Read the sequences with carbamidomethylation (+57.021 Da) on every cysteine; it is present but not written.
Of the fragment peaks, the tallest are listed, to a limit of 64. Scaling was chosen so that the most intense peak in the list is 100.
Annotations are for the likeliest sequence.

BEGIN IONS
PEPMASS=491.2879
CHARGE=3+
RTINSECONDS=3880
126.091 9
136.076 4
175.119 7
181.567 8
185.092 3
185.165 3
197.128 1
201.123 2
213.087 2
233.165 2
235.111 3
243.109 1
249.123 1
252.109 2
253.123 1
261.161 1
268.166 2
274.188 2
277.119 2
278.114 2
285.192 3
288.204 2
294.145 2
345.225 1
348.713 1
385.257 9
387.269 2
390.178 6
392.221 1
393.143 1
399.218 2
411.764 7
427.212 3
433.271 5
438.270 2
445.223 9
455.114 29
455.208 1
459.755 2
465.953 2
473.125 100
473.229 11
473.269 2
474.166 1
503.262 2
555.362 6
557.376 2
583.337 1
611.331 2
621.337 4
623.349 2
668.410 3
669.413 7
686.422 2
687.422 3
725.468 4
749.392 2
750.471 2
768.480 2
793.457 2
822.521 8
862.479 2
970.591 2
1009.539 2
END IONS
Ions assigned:
175.119 y1 +R
288.204 y2 +L
385.257 y3 +P
555.362 y4 +K[+42.0106]
725.468 y5 +K[+42.0106]
822.521 y6 +P
411.764 y6++
390.178 b3 +FNQ
503.262 b4 +I
126.091 imm K(ac)-NH3
What it could be:
  FNQIFPK[+42.0106]K[+42.0106]PLR | 0.90
Modifications: acetylation on K7 and acetylation on K8 | Error: +4.9 ppm | Protein match: Cell division control protein 1 (CDC1, P40986) | Protein positions: 164-174 | Organism: Saccharomyces cerevisiae | Neutral mass: 1470.842 Da

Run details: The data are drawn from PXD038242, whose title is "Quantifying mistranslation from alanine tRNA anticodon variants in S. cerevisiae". The sample material stems from Saccharomyces cerevisiae. The sample: material: cells; medium: medium lacking leucine and uracil. Proteins were subjected to digestion with trypsin. Fragment spectra were generated by HCD and measured on Orbitrap Eclipse.